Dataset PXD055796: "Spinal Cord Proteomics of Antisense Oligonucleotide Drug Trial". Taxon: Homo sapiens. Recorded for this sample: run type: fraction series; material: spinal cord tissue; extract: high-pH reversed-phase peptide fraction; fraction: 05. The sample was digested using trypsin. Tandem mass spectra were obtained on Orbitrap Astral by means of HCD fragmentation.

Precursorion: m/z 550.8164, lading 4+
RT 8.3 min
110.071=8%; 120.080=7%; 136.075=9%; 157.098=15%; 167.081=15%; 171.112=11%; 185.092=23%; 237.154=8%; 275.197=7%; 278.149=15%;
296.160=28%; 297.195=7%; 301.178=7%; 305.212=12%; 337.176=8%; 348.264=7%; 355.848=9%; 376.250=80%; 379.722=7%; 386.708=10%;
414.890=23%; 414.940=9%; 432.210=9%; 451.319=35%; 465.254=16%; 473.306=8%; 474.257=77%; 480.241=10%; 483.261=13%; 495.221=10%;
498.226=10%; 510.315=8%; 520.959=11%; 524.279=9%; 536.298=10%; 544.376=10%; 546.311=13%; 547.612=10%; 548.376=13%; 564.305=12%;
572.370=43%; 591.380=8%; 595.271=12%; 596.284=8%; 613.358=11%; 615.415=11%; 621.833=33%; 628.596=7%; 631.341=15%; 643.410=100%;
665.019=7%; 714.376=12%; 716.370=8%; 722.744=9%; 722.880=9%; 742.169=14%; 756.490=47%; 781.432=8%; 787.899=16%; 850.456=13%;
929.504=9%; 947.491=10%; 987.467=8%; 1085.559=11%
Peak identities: 157.098 (internal-PS-28), 167.081 (internal-PS-18), 171.112 (internal-VA), 185.092 (internal-PS), 278.149 (internal-PPT-18), 296.160 (internal-PPT), 305.212 (cleaved tag), 376.250 (b1), 451.319 (y1), 473.306 (b2), 474.257 (y7-18^2), 480.241 (internal-PSPPT), 483.261 (y7^2), 544.376 (a3), 546.311 (prec-18^4), 572.370 (b3), 591.380 (y3-18), 595.271 (internal-PPTPSD), 615.415 (a4), 621.833 (y10-18^2), 643.410 (b4), 714.376 (y12-17^2), 722.880 (y12^2), 756.490 (b5), 781.432 (y5), 850.456 (y6-18)
Candidates:
1) (+304.21)-APVALPSPPTPSDGGTK(+304.21) (prob. 99%)
Formula: C86[13C]14H164N20[15N]4O30; Calculated monoisotopic mass: 2199.2396 Da; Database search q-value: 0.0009; Protein match: 1-phosphatidylinositol 4,5-bisphosphate phosphodiesterase delta-3 (PLCD3, Q8N3E9); Protein positions: 28-44; Organism: Homo sapiens; Residues whose order the peaks leave open: P6-T10, P11-S12, D13-T16